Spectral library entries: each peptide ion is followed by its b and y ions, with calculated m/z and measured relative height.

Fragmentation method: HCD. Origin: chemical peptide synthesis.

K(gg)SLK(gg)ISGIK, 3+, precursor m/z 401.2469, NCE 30
mz 147.113, h 60, annotation y1 | mz 260.197, h 10, annotation y2 | mz 317.218, h 25, annotation y3 | mz 330.177, h 11, annotation b2 | mz 380.240, h 7, annotation y6²⁺ | mz 404.250, h 100, annotation y4 | mz 443.261, h 27, annotation b3 | mz 517.334, h 67, annotation y5
mz 685.399, h 11, annotation b4 | mz 759.472, h 10, annotation y6 | mz 872.556, h 3, annotation y7 | mz 959.588, h 5, annotation y8

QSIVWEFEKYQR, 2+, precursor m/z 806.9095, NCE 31
mz 175.119, h 9, annotation y1 | mz 216.098, h 23, annotation b2 | mz 303.178, h 6, annotation y2 | mz 329.182, h 37, annotation b3 | mz 428.250, h 11, annotation b4 | mz 435.727, h 2, annotation y6²⁺ | mz 466.241, h 13, annotation y3 | mz 500.248, h 2, annotation y7²⁺
mz 593.288, h 18, annotation y8²⁺ | mz 594.336, h 22, annotation y4 | mz 642.822, h 16, annotation y9²⁺ | mz 699.364, h 7, annotation y10²⁺ | mz 723.378, h 14, annotation y5 | mz 742.880, h 6, annotation y11²⁺ | mz 743.372, h 7, annotation b6 | mz 870.447, h 44, annotation y6
mz 999.489, h 60, annotation y7 | mz 1185.569, h 100, annotation y8 | mz 1284.637, h 45, annotation y9 | mz 1397.721, h 9, annotation y10 | mz 1484.753, h 3, annotation y11

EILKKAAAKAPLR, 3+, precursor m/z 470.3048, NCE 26
mz 175.119, h 10, annotation y1 | mz 193.132, h 5, annotation y3²⁺ | mz 228.650, h 2, annotation y4²⁺ | mz 243.134, h 20, annotation b2 | mz 288.203, h 1, annotation y2 | mz 292.698, h 12, annotation y5²⁺ | mz 328.216, h 7, annotation y6²⁺ | mz 363.735, h 5, annotation y7²⁺
mz 385.256, h 57, annotation y3 | mz 399.253, h 9, annotation y8²⁺ | mz 456.293, h 72, annotation y4 | mz 463.301, h 38, annotation y9²⁺ | mz 477.311, h 24, annotation b9²⁺ | mz 512.829, h 15, annotation b10²⁺ | mz 527.348, h 40, annotation y10²⁺ | mz 583.890, h 100, annotation y11²⁺
mz 584.388, h 69, annotation y5 | mz 617.898, h 3, annotation b12²⁺ | mz 640.432, h 3, annotation y12²⁺ | mz 655.425, h 8, annotation y6 | mz 683.445, h 1, annotation b6 | mz 726.462, h 4, annotation y7 | mz 754.482, h 2, annotation b7 | mz 797.499, h 5, annotation y8
mz 825.519, h 4, annotation b8 | mz 925.594, h 3, annotation y9

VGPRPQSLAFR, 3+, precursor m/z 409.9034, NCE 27
mz 157.097, h 6, annotation b2 | mz 175.119, h 3, annotation y1 | mz 322.187, h 2, annotation y2 | mz 393.224, h 10, annotation y3 | mz 409.730, h 2, annotation y7²⁺ | mz 410.251, h 2, annotation b4 | mz 487.780, h 1, annotation y8²⁺ | mz 506.309, h 3, annotation y4
mz 527.296, h 2, annotation b10²⁺ | mz 536.307, h 53, annotation y9²⁺ | mz 564.817, h 100, annotation y10²⁺ | mz 593.341, h 5, annotation y5 | mz 722.394, h 2, annotation b7 | mz 818.452, h 4, annotation y7

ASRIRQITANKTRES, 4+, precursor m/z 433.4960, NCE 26
mz 463.780, h 17, annotation b8²⁺ | mz 492.241, h 100, annotation y4 | mz 499.299, h 67, annotation b9²⁺ | mz 556.320, h 83, annotation b10²⁺ | mz 620.368, h 33, annotation b11²⁺

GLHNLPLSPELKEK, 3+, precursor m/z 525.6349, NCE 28
mz 147.113, h 4, annotation y1 | mz 276.155, h 2, annotation y2 | mz 308.172, h 8, annotation b3 | mz 316.679, h 47, annotation b6²⁺ | mz 372.219, h 100, annotation y6²⁺ | mz 373.221, h 18, annotation b7²⁺ | mz 404.250, h 5, annotation y3 | mz 415.735, h 34, annotation y7²⁺
mz 416.737, h 26, annotation b8²⁺ | mz 422.215, h 7, annotation b4 | mz 465.264, h 1, annotation b9²⁺ | mz 517.334, h 12, annotation y4 | mz 520.803, h 11, annotation y9²⁺ | mz 535.299, h 36, annotation b5 | mz 577.345, h 2, annotation y10²⁺ | mz 632.352, h 7, annotation b6
mz 634.366, h 4, annotation y11²⁺ | mz 646.377, h 10, annotation y5 | mz 702.896, h 5, annotation y12²⁺ | mz 714.896, h 2, annotation b13²⁺ | mz 743.430, h 69, annotation y6 | mz 745.436, h 22, annotation b7 | mz 830.462, h 27, annotation y7 | mz 832.468, h 14, annotation b8
mz 943.546, h 4, annotation y8 | mz 1040.599, h 2, annotation y9

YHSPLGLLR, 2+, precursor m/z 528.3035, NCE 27
mz 175.119, h 3, annotation y1 | mz 301.130, h 98, annotation b2 | mz 388.162, h 32, annotation b3 | mz 446.772, h 31, annotation y8²⁺ | mz 458.309, h 2, annotation y4 | mz 571.393, h 1, annotation y5 | mz 668.445, h 58, annotation y6 | mz 755.477, h 100, annotation y7

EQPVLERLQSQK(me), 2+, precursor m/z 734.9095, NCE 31
mz 161.128, h 7, annotation y1 | mz 258.108, h 15, annotation b2 | mz 289.187, h 2, annotation y2 | mz 376.219, h 6, annotation y3 | mz 606.359, h 100, annotation y10²⁺ | mz 670.388, h 17, annotation y11²⁺ | mz 773.463, h 7, annotation y6 | mz 902.505, h 3, annotation y7
mz 1015.589, h 7, annotation y8 | mz 1114.658, h 3, annotation y9 | mz 1211.711, h 40, annotation y10 | mz 1308.691, h 6, annotation b11